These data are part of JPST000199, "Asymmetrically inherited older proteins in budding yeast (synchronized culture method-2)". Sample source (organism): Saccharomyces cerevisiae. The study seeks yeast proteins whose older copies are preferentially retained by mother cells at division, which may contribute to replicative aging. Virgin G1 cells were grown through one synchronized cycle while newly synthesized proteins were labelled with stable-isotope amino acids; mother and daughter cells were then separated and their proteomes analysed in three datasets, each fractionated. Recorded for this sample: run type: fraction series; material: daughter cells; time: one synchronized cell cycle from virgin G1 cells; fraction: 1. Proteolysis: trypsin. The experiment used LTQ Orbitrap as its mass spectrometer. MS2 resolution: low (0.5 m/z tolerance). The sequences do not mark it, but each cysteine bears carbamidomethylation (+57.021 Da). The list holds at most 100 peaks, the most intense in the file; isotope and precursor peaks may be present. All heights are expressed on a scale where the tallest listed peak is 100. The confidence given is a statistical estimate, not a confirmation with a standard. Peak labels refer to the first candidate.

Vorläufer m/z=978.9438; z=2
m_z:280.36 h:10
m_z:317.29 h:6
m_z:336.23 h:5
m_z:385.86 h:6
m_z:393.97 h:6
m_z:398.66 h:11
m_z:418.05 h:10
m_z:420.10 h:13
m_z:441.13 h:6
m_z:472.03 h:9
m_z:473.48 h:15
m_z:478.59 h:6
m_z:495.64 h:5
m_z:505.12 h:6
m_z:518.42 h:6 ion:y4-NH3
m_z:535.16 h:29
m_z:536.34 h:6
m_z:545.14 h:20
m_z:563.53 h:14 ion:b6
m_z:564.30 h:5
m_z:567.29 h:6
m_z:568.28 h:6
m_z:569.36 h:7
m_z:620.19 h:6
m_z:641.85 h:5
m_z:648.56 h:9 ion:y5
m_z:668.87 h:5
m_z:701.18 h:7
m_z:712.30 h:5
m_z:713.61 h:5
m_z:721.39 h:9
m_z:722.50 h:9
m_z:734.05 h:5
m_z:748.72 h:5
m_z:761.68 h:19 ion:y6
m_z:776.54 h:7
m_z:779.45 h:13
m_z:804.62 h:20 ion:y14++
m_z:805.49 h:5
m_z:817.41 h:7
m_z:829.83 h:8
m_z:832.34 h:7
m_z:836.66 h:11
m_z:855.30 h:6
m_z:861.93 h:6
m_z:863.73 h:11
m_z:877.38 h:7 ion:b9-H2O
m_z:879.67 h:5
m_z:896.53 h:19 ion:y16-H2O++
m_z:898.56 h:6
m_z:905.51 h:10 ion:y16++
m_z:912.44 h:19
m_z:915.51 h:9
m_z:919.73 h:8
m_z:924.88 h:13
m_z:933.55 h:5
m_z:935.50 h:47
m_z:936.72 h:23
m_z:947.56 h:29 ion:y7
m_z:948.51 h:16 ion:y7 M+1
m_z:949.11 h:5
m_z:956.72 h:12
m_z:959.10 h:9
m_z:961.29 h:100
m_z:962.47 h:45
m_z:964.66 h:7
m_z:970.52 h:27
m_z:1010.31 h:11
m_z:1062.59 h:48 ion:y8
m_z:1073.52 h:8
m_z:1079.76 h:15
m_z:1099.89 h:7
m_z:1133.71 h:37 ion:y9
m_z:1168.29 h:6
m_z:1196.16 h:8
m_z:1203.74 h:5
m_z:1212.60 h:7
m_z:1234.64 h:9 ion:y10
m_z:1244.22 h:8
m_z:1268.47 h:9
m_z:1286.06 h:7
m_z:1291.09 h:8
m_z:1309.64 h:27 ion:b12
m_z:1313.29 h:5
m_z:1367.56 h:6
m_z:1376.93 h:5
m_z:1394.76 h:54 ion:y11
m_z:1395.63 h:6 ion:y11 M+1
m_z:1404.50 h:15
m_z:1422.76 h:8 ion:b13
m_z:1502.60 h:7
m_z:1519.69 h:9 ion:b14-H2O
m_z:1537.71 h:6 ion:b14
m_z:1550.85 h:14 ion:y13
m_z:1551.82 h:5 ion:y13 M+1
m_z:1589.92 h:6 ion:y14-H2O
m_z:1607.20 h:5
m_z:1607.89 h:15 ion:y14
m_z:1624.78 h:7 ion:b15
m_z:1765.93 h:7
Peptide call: FSDGGVCTADWLIDSWK, probability 99%
PTMs: only the fixed ones
Molecular formula: C88H125N21O28S
Theoretical neutral mass: 1955.8724 Da
Mass error: +0.3 ppm
Backbone bonds with an ion: 13 of 16
Protein: Medium-chain fatty acid ethyl ester synthase/esterase 2 (EHT1, P38295)
Residues: 97-113
Order not fixed by the main ion series: S2-D3, G5-V6, W16-K17